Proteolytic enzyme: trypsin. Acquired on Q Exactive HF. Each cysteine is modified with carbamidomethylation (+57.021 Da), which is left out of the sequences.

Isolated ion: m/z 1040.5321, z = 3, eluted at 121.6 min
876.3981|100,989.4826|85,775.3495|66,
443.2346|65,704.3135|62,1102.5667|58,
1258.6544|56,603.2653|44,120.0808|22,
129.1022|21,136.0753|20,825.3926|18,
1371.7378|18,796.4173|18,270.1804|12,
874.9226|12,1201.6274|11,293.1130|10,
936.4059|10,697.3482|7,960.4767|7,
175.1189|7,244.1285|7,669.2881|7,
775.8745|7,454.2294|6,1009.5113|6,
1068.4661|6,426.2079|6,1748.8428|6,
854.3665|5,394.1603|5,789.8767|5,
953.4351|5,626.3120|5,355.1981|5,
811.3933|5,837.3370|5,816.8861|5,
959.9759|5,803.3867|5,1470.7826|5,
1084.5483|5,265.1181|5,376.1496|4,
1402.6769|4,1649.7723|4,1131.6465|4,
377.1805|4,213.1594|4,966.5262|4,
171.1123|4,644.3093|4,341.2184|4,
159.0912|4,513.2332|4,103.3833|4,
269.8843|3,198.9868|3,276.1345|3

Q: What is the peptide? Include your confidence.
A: YETFQNAVDKPDGLAVLGVLITATCPGNR (prob. 0.99)

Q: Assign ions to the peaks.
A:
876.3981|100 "y8",989.4826|85 "y9",775.3495|66 "y7",
443.2346|65 "y4",704.3135|62 "y6",1102.5667|58 "y10",
1258.6544|56 "y12",603.2653|44 "y5",120.0808|22 "imm F",
129.1022|21 "?",136.0753|20 "imm Y",825.3926|18 "b15(2+)",
1371.7378|18 "y13",796.4173|18 "?",270.1804|12 "int(VLG)",
874.9226|12 "b16(2+)",1201.6274|11 "y11",293.1130|10 "b2",
936.4059|10 "b8-17",697.3482|7 "?",960.4767|7 "b18(2+) iso1",
175.1189|7 "y1",244.1285|7 "int(DK)",669.2881|7 "b5",
775.8745|7 "?",454.2294|6 "int(PDGLA)",1009.5113|6 "b19(2+)",
1068.4661|6 "b9",426.2079|6 "y4-17",1748.8428|6 "b16",
854.3665|5 "b7",394.1603|5 "b3",789.8767|5 "b14(2+)",
953.4351|5 "b8",626.3120|5 "?",355.1981|5 "?",
811.3933|5 "?",837.3370|5 "b7-17",816.8861|5 "b15-17(2+)",
959.9759|5 "b18(2+)",803.3867|5 "?",1470.7826|5 "?",
1084.5483|5 "y10-18",265.1181|5 "a2",376.1496|4 "b3-18",
1402.6769|4 "?",1649.7723|4 "b15",1131.6465|4 "?",
377.1805|4 "int(TFQ)",213.1594|4 "int(VL)",966.5262|4 "?",
171.1123|4 "int(AV)",644.3093|4 "?",341.2184|4 "int(GLAV)",
159.0912|4 "?",513.2332|4 "?",103.3833|4 "?",
269.8843|3 "?",198.9868|3 "?",276.1345|3 "int(FQ)"

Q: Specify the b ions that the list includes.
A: b2, b3, b5, b7, b8, b9, b14, b15, b16, b18 and b19.

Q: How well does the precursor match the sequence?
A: A theoretical m/z of 1040.5325 puts the error at -0.4 ppm.

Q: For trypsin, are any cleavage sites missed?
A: Zero.

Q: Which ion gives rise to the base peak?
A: m/z 876.3981 = y8; the last 8 residues (TATCPGNR), charge 1+.